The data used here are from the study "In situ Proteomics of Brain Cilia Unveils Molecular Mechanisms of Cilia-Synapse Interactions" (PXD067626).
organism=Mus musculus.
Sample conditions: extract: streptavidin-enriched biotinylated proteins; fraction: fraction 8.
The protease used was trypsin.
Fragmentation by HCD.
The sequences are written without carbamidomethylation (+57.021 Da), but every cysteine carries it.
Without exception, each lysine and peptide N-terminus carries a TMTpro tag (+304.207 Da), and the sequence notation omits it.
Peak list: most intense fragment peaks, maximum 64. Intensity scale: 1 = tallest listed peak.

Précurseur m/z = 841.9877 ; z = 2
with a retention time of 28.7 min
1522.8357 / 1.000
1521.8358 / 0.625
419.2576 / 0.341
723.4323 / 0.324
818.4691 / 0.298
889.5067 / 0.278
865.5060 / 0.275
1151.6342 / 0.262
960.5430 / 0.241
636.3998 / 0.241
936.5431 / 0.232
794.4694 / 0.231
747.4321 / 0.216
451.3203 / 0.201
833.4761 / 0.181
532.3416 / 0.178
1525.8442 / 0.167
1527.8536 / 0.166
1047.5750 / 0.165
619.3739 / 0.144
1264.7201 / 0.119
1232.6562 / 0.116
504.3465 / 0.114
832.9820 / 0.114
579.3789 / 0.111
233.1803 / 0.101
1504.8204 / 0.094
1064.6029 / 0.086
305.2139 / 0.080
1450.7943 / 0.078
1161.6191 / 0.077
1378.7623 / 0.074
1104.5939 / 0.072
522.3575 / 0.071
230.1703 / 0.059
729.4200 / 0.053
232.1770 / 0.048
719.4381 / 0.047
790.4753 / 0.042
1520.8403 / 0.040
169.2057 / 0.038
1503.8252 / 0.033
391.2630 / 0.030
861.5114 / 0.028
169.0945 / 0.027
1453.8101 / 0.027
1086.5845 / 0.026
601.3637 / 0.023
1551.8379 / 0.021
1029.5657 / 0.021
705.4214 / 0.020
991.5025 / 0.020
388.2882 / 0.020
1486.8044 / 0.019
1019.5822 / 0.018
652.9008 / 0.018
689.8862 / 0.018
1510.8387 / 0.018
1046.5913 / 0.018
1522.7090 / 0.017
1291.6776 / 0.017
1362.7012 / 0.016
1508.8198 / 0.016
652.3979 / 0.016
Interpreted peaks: {"451.3203": "y1 +K", "522.3575": "y2 +A", "579.3789": "y3 +G", "636.3998": "y4 +G", "723.4323": "y5 +S", "794.4694": "y6 +A", "865.5060": "y7 +A", "936.5431": "y8 +A", "1064.6029": "y9 +Q", "1151.6342": "y10 +S", "1264.7201": "y11 +I", "419.2576": "b1 +N", "532.3416": "b2 +I", "619.3739": "b3 +S", "747.4321": "b4 +Q", "818.4691": "b5 +A", "889.5067": "b6 +A", "960.5430": "b7 +A", "1047.5750": "b8 +S", "1104.5939": "b9 +G", "1161.6191": "b10 +G", "1232.6562": "b11 +A", "705.4214": "y5-H2O", "1046.5913": "y9-H2O", "601.3637": "b3-H2O", "729.4200": "b4-H2O", "1029.5657": "b8-H2O", "1086.5845": "b9-H2O", "391.2630": "a1", "504.3465": "a2", "719.4381": "a4", "790.4753": "a5", "861.5114": "a6", "1019.5822": "a8", "832.9820": "p-H2O++", "833.4761": "p-NH3++", "305.2139": "intact tag"}
Ranked matches:
1. NISQAAASGGAK | secure
Mods: only the fixed ones
Molecular formula: C59[13C]14H125N17[15N]4O23
Theoretical neutral mass: 1681.9608 Da
Matched intensity: 65%
Bonds covered: 11 of 11
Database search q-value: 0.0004
Source protein: Cytoplasmic dynein 1 heavy chain 1 (Dync1h1, Q9JHU4)
Measured neutral mass: 1681.961 Da
Stretches of unproven order: none